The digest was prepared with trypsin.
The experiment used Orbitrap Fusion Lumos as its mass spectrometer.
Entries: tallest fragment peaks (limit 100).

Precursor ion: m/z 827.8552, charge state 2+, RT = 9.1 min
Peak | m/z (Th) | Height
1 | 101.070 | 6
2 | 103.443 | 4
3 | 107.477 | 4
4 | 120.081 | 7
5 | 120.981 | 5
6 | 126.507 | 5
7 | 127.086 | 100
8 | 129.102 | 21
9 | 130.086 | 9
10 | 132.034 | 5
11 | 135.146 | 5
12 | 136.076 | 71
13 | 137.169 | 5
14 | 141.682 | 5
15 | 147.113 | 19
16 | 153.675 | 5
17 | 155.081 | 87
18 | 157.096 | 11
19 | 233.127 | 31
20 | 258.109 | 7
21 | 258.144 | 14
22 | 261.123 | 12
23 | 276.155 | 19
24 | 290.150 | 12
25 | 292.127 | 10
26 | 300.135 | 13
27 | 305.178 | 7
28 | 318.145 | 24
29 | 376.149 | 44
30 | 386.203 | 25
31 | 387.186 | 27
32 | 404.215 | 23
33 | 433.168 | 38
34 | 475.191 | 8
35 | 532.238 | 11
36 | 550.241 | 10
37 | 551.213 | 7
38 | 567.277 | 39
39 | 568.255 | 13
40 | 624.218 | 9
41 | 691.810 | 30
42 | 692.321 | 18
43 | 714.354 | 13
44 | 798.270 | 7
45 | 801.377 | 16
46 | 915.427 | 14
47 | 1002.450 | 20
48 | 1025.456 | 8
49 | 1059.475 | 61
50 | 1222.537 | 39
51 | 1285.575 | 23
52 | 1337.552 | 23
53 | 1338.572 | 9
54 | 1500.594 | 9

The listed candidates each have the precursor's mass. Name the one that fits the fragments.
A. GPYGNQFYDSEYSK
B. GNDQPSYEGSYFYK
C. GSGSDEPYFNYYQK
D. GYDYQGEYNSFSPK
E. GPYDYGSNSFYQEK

E, sequence GPYDYGSNSFYQEK. How many b and y ions match? 4 for A, 1 for B, 2 for C, 1 for D and 13 for E.

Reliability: 99%
Fragment matches: 101.07 is Q immonium; 120.08 is F immonium; 127.09 is a2; 129.10 is y1-H2O; 130.09 is y1-NH3; 136.08 is Y immonium; 147.11 is y1; 155.08 is b2; 233.13 is internal-PY-CO; 258.11 is internal-QE; 258.14 is y2-H2O; 261.12 is internal-PY; 276.16 is y2; 290.15 is a3; 292.13 is internal-YQ; 300.14 is b3-H2O; 318.15 is b3; 376.15 is internal-PYD; 386.20 is y3-H2O; 387.19 is y3-NH3; 404.22 is y3; 433.17 is b4; 567.28 is y4; 801.38 is y6; 915.43 is y7; 1002.45 is y8; 1059.48 is y9; 1222.54 is y10; 1337.55 is y11